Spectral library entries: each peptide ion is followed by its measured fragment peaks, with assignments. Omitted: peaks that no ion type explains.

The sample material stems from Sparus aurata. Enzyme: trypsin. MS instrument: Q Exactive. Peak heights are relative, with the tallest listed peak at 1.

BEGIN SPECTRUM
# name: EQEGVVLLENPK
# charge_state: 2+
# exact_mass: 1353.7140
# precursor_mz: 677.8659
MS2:
1) 101.071:0.133 imm Q
2) 102.055:0.344 a1
3) 129.102:0.267 y1-H2O
4) 130.086:0.111 y1-NH3
5) 147.112:0.209 y1
6) 157.097:0.040 int. GV
7) 159.076:0.035 int. EG-CO
8) 169.060:0.053 int. EG-H2O
9) 185.164:0.056 int. VL-CO
10) 187.070:0.076 int. EG
11) 199.180:0.046 int. LL-CO
12) 212.102:0.204 int. NP
13) 213.159:0.062 int. VL
14) 215.138:0.036 int. LE-CO
15) 226.154:0.085 y2-H2O
16) 227.174:0.045 int. LL
17) 230.112:0.057 a2
18) 240.096:1.000 b2-H2O
19) 241.081:0.175 b2-NH3
20) 243.133:0.047 int. LE
21) 244.092:0.057 int. EN
22) 244.164:0.410 y2
23) 256.164:0.048 int. GVV
24) 258.107:0.239 b2
25) 286.138:0.092 int. EGV
26) 341.180:0.117 y3-NH3
27) 356.216:0.046 int. LLE
28) 357.175:0.078 int. LEN
29) 358.206:0.304 y3
30) 369.138:0.180 b3-H2O
31) 426.159:0.463 b4-H2O
32) 455.284:0.036 int. VLLE
33) 469.238:0.061 y4-H2O
34) 470.259:0.051 int. LLEN
35) 487.249:0.213 y4
36) 525.228:0.189 b5-H2O
37) 600.332:0.359 y5
38) 624.295:0.057 b6-H2O
39) 713.415:0.617 y6
40) 812.483:0.741 y7
41) 911.550:0.078 y8
42) 968.571:0.290 y9
43) 1079.595:0.040 y10-H2O
44) 1097.614:0.278 y10
END SPECTRUM
How sure: very high, 99%

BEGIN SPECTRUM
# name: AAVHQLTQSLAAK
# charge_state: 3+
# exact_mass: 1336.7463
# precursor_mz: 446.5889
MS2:
1) 101.071:0.427 imm Q
2) 110.071:0.635 imm H
3) 115.086:0.369 a2
4) 129.102:1.000 y1-H2O
5) 130.086:0.446 y1-NH3
6) 143.081:0.224 b2
7) 147.112:0.776 y1
8) 201.122:0.239 y2-NH3
9) 218.149:0.279 y2
10) 272.159:0.104 y3-NH3
11) 289.186:0.227 y3
12) 379.207:0.143 b4
13) 402.269:0.101 y4
14) 489.301:0.266 y5
15) 507.267:0.231 b5
16) 548.807:0.087 y10^2
17) 600.333:0.129 y6-NH3
18) 617.359:0.129 y6
19) 620.349:0.124 b6
20) 703.387:0.086 b7-H2O
21) 718.406:0.082 y7
END SPECTRUM
How sure: very high, 99%

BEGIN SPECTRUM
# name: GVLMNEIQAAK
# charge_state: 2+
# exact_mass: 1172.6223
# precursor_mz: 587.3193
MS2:
1) 84.045:0.126 imm E-H2O
2) 84.081:0.134 imm K-NH3
3) 86.097:1.000 imm L/I
4) 87.055:0.030 imm N
5) 101.071:0.066 imm Q
6) 102.055:0.101 imm E
7) 104.053:0.058 imm M
8) 129.102:0.405 a2
9) 130.086:0.059 y1-NH3
10) 147.112:0.134 y1
11) 157.096:0.166 b2
12) 200.102:0.028 int. QA
13) 201.122:0.038 y2-NH3
14) 216.097:0.022 int. NE-CO
15) 217.136:0.079 int. LM-CO
16) 218.149:0.039 y2
17) 242.149:0.025 int. IQ
18) 244.092:0.050 int. NE
19) 245.131:0.021 int. LM
20) 270.180:0.108 b3
21) 289.185:0.067 y3
22) 313.185:0.021 int. IQA
23) 375.131:0.026 int. MNE
24) 400.218:0.024 y4-NH3
25) 417.243:0.047 y4
26) 530.327:0.052 y5
27) 659.369:0.039 y6
28) 773.411:0.158 y7
29) 904.450:0.096 y8
30) 1017.534:0.045 y9
END SPECTRUM
How sure: very high, 99%

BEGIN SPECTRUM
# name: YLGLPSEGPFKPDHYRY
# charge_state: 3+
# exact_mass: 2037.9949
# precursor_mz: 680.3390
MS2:
1) 143.117:0.079 int. LG-CO
2) 155.081:0.037 int. GP
3) 157.097:0.051 int. PS-CO
4) 167.081:0.047 int. PS-H2O
5) 171.112:0.029 int. LG
6) 183.148:0.030 int. LP-CO
7) 185.091:0.082 int. PS
8) 211.143:0.014 int. LP
9) 217.081:0.015 int. SE
10) 217.133:0.044 int. PF-CO
11) 245.127:0.050 int. PF
12) 249.159:0.875 a2
13) 268.164:0.014 int. GLP
14) 274.103:0.026 int. SEG
15) 276.170:0.024 int. FK
16) 277.154:0.444 b2
17) 284.196:0.022 int. LGL
18) 296.123:0.070 int. PSE-H2O
19) 302.149:0.039 int. GPF
20) 314.133:0.049 int. PSE
21) 334.175:0.660 b3
22) 338.181:0.034 y2
23) 371.154:0.078 int. PSEG
24) 373.222:0.064 int. PFK
25) 419.264:0.118 a4
26) 430.243:0.045 int. GPFK
27) 447.258:0.020 b4
28) 489.742:0.028 y7^2
29) 501.244:0.042 y3
30) 611.801:0.049 y9^2
31) 615.274:0.036 int. PSEGPF
32) 621.276:0.019 y4-NH3
33) 638.302:0.399 y4
34) 640.311:0.229 y10^2
35) 695.827:0.030 y11-H2O^2
36) 704.833:0.071 y11^2
37) 739.341:0.033 y12-H2O^2
38) 748.349:0.130 y12^2
39) 753.334:0.051 y5
40) 787.871:0.083 y13-H2O^2
41) 788.369:0.106 y13-NH3^2
42) 796.875:1.000 y13^2
43) 832.368:0.020 y6-H2O
44) 833.357:0.035 y6-NH3
45) 850.381:0.618 y6
46) 853.416:0.031 y14^2
47) 853.917:0.036 y14^2+i
48) 872.921:0.020 y15-H2O^2
49) 873.420:0.027 y15-NH3^2
50) 881.928:0.285 y15^2
51) 938.470:0.048 y16^2
52) 978.476:0.081 y7
53) 1125.547:0.056 y8
54) 1222.597:0.104 y9
55) 1262.595:0.016 y10-NH3
56) 1279.618:0.148 y10
57) 1408.657:0.037 y11
58) 1495.692:0.053 y12
59) 1592.741:0.034 y13
END SPECTRUM
How sure: very high, 99%